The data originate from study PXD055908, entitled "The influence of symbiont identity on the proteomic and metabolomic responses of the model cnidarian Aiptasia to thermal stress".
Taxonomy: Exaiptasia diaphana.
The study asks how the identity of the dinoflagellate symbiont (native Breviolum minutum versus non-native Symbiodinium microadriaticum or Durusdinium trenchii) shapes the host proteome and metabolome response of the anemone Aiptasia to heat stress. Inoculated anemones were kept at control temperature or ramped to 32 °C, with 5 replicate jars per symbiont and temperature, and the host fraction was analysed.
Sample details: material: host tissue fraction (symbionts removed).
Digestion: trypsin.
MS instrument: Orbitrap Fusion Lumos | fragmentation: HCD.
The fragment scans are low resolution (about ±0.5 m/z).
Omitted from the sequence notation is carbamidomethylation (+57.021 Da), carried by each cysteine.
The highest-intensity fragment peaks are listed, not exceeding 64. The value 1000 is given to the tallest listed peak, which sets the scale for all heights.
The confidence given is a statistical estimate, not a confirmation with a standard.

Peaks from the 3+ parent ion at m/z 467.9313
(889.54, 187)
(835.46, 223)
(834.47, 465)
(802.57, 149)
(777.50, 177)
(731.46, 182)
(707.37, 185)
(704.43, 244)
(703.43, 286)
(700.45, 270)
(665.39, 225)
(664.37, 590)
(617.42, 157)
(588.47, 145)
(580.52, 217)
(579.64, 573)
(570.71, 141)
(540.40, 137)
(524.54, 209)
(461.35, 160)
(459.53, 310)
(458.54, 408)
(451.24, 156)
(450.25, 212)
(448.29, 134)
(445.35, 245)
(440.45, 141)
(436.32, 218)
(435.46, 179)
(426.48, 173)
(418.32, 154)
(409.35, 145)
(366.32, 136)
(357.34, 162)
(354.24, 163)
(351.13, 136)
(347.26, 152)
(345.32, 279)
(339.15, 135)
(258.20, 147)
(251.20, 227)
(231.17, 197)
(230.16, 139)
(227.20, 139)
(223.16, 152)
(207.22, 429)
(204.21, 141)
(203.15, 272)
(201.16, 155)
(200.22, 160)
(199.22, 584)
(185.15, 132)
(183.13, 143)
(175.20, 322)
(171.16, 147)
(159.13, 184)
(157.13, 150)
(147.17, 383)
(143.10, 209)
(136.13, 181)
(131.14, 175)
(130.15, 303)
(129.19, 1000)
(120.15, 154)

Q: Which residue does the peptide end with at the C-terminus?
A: R (arginine).

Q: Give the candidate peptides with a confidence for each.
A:
1. LIQSASANSNLKR (almost certain, 99%)

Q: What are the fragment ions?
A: y1-H2O+ 157.13, y1+ 175.20, a2+ 199.22, b2+ 227.20, y6++ 366.32, y8++ 445.35, y10++ 524.54, y11++ 588.47, y5+ 617.42, y6+ 731.46, y7+ 802.57, y8+ 889.54

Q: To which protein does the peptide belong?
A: Aldehyde dehydrogenase domain-containing protein (A0A913WTF7), residues 247 to 259 (shared; other genes: 1).

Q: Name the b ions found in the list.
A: b2.

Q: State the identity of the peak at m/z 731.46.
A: At m/z 731.46 the ion is y6+, which denotes the last 6 residues (NSNLKR), charge 1+.